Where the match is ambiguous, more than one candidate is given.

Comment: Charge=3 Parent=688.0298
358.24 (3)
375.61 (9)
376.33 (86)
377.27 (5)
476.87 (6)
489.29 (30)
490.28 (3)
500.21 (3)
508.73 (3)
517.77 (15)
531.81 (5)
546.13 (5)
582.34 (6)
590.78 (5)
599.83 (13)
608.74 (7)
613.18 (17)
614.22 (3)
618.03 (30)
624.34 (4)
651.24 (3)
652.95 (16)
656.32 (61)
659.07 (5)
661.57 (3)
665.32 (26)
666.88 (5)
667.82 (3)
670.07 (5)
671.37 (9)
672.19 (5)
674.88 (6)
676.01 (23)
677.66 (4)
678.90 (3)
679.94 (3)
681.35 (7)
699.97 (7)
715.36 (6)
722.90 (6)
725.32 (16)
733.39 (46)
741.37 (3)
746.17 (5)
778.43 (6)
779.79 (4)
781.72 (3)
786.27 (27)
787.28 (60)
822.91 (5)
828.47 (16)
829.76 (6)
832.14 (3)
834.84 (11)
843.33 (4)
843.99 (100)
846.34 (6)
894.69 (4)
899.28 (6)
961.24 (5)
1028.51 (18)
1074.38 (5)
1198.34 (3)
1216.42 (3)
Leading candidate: LQEELSQAESTIDELK(tmt)
Confidence: very high, 99%
Molecular formula: C85[13C]4H149N20[15N]O34
Calculated mass: 2061.0680 Da
Explained intensity: 70%
Bonds covered: 10 of 15
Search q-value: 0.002
Protein's organism: Mus musculus
Observed mass: 2061.068 Da
Residues the ladder does not order: L1-E4, S6-Q7, S10-T11
Peak assignments: 376.33 y1; 377.27 y1 isotope; 489.29 y2; 490.28 y2 isotope; 500.21 b4; 517.77 y7²⁺; 582.34 y8²⁺; 599.83 b11-H2O²⁺; 613.18 b5; 614.22 b5 isotope; 618.03 y9²⁺; 656.32 b12-H2O²⁺; 665.32 b12²⁺; 715.36 y4-H2O; 722.90 b13²⁺; 725.32 y11²⁺; 733.39 y4; 787.28 b14²⁺; 828.47 b7 or y5-H2O; 834.84 b15-H2O²⁺; 843.99 b15²⁺; 899.28 b8; 1028.51 b9; 1216.42 b11

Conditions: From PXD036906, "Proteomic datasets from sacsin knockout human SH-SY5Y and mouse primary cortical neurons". Species: Mus musculus. Proteins were digested with trypsin. How were the ions fragmented? By CID. The fragment scans are low resolution (about ±0.5 m/z).